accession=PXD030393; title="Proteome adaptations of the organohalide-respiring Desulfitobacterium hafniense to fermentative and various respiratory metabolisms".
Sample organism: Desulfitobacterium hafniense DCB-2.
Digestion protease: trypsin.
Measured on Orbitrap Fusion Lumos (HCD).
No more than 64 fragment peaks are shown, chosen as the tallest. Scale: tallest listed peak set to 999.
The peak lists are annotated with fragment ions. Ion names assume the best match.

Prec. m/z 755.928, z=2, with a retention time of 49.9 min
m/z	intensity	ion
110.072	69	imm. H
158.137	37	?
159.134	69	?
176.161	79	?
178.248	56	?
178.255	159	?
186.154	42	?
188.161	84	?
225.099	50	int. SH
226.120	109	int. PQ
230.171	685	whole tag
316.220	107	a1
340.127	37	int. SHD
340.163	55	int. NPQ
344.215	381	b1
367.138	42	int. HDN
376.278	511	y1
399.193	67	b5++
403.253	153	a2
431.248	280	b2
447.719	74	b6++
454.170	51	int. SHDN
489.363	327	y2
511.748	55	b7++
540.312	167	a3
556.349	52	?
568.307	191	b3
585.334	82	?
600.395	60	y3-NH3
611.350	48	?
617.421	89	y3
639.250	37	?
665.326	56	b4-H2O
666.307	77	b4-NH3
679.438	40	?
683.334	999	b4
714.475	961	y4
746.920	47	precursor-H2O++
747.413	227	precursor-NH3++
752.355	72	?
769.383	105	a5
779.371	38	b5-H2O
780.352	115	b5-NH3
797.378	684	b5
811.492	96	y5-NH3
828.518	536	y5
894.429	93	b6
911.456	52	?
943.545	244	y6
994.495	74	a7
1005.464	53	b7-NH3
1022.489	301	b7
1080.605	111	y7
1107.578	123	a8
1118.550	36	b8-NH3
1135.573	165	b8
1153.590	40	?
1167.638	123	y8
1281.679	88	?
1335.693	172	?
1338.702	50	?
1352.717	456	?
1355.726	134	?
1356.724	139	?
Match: [TMT6plex]-NSHDNPQIK[TMT6plex], probability 0.99
Formula: C59[13C]8H109N17[15N]2O20; Bond coverage: 8 of 8; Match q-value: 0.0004; Source protein: Hydrogenase, Fe-only (Dhaf_4621, B8FXM1); Residues: 477-485; Precursor neutral mass: 1509.841 Da; Residues whose order the peaks leave open: none